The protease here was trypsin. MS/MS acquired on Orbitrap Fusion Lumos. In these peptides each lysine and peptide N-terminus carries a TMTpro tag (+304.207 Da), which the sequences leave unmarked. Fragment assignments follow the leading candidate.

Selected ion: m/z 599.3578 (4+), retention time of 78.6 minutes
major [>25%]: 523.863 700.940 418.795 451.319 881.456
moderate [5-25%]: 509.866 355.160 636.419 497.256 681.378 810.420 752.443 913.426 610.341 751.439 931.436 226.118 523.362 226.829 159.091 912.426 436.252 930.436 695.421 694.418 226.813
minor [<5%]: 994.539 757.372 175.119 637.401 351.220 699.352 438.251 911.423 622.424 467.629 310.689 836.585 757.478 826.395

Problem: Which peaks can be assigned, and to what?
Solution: {"175.119": "y1 +R", "497.256": "y4 +GQH", "610.341": "y5 +I", "681.378": "y6 +A", "810.420": "y7 +E", "881.456": "y8 +A", "994.539": "y9 +I", "836.585": "b2 +KV", "418.795": "b2^2+", "523.863": "b4^2+ +PL", "636.419": "b6^2+ +PQ", "700.940": "b7^2+ +E", "757.478": "b8^2+ +I", "226.118": "int PQ", "355.160": "int PQE", "436.252": "int PLPQ"}

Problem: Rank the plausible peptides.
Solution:
1. KVPLPQEIAEAIGQHR, probability 99%

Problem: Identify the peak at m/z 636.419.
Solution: Peak at m/z 636.419, assigned b6^2+: the first 6 residues (KVPLPQ), charge 2+.

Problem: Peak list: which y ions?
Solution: y1, y4, y5, y6, y7, y8 and y9.

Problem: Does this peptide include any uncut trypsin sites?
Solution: Cleavage was missed after K1, for a total of 1.